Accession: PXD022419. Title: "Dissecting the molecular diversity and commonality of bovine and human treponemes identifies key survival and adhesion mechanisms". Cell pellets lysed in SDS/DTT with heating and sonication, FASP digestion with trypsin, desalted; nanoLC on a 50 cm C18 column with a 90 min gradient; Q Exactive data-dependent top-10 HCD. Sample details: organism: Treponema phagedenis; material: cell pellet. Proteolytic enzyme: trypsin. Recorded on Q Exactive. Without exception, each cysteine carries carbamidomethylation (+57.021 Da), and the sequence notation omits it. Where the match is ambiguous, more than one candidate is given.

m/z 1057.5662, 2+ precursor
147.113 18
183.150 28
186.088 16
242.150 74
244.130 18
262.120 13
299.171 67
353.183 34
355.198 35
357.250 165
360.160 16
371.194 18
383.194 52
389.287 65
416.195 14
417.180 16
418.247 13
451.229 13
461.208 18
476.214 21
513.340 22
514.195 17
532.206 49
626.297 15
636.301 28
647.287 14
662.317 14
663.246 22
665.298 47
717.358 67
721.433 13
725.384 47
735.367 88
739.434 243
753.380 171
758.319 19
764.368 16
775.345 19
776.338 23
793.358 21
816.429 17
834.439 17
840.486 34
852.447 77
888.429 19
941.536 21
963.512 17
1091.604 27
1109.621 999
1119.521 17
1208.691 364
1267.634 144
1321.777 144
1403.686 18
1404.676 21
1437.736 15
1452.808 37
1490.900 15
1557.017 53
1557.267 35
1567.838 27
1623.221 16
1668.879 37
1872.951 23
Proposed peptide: LQGFTDMIVPATTPEGVPIK
How sure: 99%
Modifications: none; Monoisotopic mass: 2113.1129 Da; Bonds covered: 14 of 19; Residues whose order the peaks leave open: L1-Q2, P10-A11, P14-E15, G16-V17, P18-I19
Fragment matches: 147.113 [y1], 357.250 [y3], 513.340 [y5], 739.434 [y7], 840.486 [y8], 941.536 [y9], 1109.621 [y11], 1208.691 [y12], 1321.777 [y13], 1452.808 [y14], 1567.838 [y15], 1668.879 [y16], 242.150 [b2], 299.171 [b3], 662.317 [b6], 793.358 [b7], 721.433 [y7-H2O], 1091.604 [y11-H2O], 775.345 [b7-H2O], 776.338 [b7-NH3], 888.429 [b8-H2O], 186.088 [QG internal], 360.160 [DMI internal], 371.194 [PATT internal], 383.194 [PEGV internal], 461.208 [TDMI internal]